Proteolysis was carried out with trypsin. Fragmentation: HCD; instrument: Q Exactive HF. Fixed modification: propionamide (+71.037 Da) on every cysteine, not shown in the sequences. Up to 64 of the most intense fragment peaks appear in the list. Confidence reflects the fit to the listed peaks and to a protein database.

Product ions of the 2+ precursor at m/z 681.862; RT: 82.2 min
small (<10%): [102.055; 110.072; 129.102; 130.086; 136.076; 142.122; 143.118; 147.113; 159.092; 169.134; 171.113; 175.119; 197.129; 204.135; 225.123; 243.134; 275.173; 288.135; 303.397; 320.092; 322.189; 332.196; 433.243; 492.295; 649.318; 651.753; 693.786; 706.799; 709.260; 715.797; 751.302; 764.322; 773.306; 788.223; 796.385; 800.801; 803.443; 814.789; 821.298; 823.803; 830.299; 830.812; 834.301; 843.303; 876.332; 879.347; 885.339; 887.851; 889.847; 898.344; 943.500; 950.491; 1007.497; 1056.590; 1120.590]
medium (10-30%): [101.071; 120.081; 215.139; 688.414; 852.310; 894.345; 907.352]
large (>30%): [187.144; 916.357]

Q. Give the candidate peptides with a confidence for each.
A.
1. ELIGM[+15.9949]DPVAVFR: very high, 99%

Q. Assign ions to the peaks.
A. a1+ 102.055; imm(F) 120.081; y1+ 175.119; a2+ 215.139; b2-H2O+ 225.123; b2+ 243.134; int. GM[+15.9949]D 320.092; y2+ 322.189; y4+ 492.295; y6+ 688.414; y7+ 803.443; y9-CH4SO+ 943.500; y9+ 1007.497; y10-CH4SO+ 1056.590; y10+ 1120.590

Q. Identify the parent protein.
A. Unconventional myosin-IXb (MYO9B, Q13459), residues 673 to 684.

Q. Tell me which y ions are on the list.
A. y1, y2, y4, y6, y7, y9 and y10.

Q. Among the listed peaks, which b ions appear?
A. b2.